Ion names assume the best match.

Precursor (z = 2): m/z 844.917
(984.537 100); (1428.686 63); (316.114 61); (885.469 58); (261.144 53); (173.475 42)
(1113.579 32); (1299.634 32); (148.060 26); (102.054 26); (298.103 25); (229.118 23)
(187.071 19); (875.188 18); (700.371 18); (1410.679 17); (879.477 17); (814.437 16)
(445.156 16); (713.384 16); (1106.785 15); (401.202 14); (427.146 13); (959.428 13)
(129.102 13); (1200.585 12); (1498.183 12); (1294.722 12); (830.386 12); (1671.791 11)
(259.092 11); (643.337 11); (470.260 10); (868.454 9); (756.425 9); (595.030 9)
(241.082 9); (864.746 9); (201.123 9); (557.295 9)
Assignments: 102.054: immonium E; 148.060: y_1; 187.071: int. EG; 201.123: a_2; 229.118: b_2; 241.082: int. EE-18; 259.092: int. EE; 261.144: y_2; 298.103: int. EGE-18; 316.114: int. EGE; 401.202: int. TAVE; 445.156: int. EGEE; 470.260: b_4; 557.295: b_10^2; 713.384: b_6; 814.437: b_7; 885.469: b_8; 984.537: b_9; 1113.579: b_10; 1299.634: b_12; 1410.679: b_13-18; 1428.686: b_13
Peptide call: IDIQKDTAVEGEEIE
Chance of being right: 0.99
Lower-ranked matches: n/a
Modified residues: none | Elemental formula: C71H117N17O30 | Calculated monoisotopic mass: 1687.8152 Da | Cleavages seen: 10 of 14 | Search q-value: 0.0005 | Protein: Cell adhesion molecule 1 (CADM1, Q9BY67) | Residues: 149-163 | Taxon: Homo sapiens | Observed mass: 1687.819 Da | Order not fixed by the main ion series: I1-D2, I3-Q4, K5-D6, G11-E12

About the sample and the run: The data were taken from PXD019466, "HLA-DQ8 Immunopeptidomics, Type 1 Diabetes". Organism of origin: Homo sapiens. Recorded for this sample: material: B lymphoblastoid cells (EBV-transformed), HLA-DQ8 immunopurified peptides; extract: anti-HLA-DQ immunoaffinity, acid elution. Peptides analyzed as is, no protease digest. These spectra were measured on Orbitrap Fusion.